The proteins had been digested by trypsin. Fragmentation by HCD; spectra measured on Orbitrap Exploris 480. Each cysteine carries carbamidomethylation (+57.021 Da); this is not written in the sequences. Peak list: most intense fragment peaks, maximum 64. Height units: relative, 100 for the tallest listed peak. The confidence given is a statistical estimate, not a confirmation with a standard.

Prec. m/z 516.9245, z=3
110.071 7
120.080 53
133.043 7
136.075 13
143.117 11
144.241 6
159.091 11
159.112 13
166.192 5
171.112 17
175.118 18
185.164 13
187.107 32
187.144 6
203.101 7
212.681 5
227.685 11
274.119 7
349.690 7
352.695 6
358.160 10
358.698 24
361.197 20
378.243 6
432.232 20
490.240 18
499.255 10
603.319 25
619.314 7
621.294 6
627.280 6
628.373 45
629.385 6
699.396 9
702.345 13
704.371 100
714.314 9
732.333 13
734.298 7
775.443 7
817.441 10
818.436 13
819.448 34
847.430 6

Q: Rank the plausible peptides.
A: VSQTDNSITLEWR
Posterior probability: 99%

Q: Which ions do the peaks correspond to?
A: 704.371 y5, 187.107 b2, 603.319 y4, 361.197 y2, 175.118 y1, 490.240 y3, 159.112 a2, 159.091 imm. W, 627.280 b6-H2O, 352.695 y5^2

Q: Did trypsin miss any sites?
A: None were missed.

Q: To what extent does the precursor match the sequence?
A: That is an error of -4.1 ppm, since the calculated m/z is 516.9266.

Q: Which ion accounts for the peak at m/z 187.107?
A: m/z 187.107: b2, the first 2 residues (VS), charge 1+.